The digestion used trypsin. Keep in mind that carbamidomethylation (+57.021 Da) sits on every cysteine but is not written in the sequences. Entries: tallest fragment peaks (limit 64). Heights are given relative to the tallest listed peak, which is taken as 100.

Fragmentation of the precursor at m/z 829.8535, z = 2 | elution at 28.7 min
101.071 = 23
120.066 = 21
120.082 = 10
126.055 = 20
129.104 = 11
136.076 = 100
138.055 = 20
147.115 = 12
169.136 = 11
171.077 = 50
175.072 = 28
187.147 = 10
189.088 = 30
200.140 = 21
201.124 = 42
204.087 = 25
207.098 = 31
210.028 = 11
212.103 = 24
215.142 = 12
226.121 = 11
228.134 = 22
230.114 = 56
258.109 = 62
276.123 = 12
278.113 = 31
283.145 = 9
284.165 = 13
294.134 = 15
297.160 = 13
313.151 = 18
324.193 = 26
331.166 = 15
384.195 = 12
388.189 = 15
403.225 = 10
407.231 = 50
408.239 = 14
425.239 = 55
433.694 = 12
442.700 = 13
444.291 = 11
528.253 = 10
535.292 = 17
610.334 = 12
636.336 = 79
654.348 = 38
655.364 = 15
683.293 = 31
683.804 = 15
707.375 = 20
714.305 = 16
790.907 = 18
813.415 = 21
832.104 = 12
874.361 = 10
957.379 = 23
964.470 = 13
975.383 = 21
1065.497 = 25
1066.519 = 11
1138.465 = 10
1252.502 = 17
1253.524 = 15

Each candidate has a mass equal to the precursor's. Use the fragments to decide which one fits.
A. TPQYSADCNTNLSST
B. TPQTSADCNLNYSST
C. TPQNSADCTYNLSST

The peptide is TPQNSADCTYNLSST (C). How many b and y ions match? 5 for A, 4 for B and 7 for C.

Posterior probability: 95%
Assigned peaks:
101.071	Imm-Q
120.066	y(1)
136.076	Imm-Y
189.088	y(2)-H2O
207.098	y(2)
276.123	y(3)-H2O
294.134	y(3)
528.253	b(5)
714.305	b(7)
957.379	b(9)-H2O
975.383	b(9)
1138.465	b(10)
1252.502	b(11)